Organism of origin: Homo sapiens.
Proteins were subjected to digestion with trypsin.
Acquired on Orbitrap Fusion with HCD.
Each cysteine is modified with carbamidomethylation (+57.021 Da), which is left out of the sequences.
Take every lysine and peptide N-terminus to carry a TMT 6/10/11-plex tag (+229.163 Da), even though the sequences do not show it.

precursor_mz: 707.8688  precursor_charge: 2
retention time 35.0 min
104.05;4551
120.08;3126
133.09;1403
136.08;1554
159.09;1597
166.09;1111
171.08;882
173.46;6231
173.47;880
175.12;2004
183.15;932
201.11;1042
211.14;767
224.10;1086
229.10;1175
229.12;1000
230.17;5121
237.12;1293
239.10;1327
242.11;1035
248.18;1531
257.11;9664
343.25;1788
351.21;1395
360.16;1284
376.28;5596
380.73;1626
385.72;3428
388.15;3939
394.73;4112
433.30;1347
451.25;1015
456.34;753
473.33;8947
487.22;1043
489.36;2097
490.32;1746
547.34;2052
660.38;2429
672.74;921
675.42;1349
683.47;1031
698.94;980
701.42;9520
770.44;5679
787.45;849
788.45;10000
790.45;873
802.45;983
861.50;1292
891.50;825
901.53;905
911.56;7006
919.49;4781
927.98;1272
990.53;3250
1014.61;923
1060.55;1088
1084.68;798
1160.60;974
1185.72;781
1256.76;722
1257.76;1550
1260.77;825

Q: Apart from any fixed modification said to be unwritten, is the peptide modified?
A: The answer is no.

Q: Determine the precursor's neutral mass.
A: In daltons, 1413.723, from (m/z − 1.00728) × 2.

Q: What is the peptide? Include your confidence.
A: IFGPGSMASTAF (0.99)

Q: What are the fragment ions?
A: immonium M 104.05 | immonium F 120.08 | y1+ 166.09 | internal PGS-H2O 224.10 | intact tag 230.17 | y2+ 237.12 | internal PGS 242.11 | b1+ 343.25 | b2+ 490.32 | b3+ 547.34 | b5+ 701.42 | b6-H2O+ 770.44 | b6+ 788.45 | a7+ 891.50 | b7+ 919.49 | b8+ 990.53 | b10-H2O+ 1160.60

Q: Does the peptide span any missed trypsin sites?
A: Count: 0.

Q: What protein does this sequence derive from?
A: Rho family-interacting cell polarization regulator 1 (RIPOR1, Q6ZS17), residues 1212 to 1223.